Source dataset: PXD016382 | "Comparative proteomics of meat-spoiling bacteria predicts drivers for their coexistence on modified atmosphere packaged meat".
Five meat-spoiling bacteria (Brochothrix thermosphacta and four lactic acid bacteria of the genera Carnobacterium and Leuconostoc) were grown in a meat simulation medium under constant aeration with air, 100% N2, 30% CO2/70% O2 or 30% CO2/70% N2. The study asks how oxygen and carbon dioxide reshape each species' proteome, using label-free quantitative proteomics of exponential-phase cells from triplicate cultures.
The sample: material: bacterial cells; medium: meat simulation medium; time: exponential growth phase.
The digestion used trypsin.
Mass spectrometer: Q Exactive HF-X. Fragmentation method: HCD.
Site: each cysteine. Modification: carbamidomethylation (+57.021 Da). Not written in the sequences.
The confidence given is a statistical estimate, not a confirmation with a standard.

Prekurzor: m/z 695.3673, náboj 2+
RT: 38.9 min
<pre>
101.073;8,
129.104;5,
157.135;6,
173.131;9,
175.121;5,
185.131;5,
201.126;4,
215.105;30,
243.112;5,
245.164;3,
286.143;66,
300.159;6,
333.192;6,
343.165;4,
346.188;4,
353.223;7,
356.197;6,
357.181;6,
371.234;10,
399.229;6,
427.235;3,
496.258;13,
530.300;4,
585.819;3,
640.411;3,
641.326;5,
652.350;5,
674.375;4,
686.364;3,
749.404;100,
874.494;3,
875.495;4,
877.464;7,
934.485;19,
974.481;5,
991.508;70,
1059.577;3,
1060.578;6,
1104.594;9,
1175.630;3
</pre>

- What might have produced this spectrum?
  {"VDALGGQPGVYSAR": "99%"}

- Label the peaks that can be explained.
  749.404	y7
991.508	y10
286.143	b3
215.105	b2
934.485	y9
496.258	y4
371.234	a4
1104.594	y11
101.073	imm. Q
877.464	y8
157.135	internal AL-CO
356.197	internal LGGQ
357.181	internal DALG
300.159	internal DAL
399.229	b4
333.192	y3
652.350	y6
243.112	internal GGQ
185.131	internal AL
175.121	y1
974.481	y10-NH3
1175.630	y12
686.364	precursor-H2O++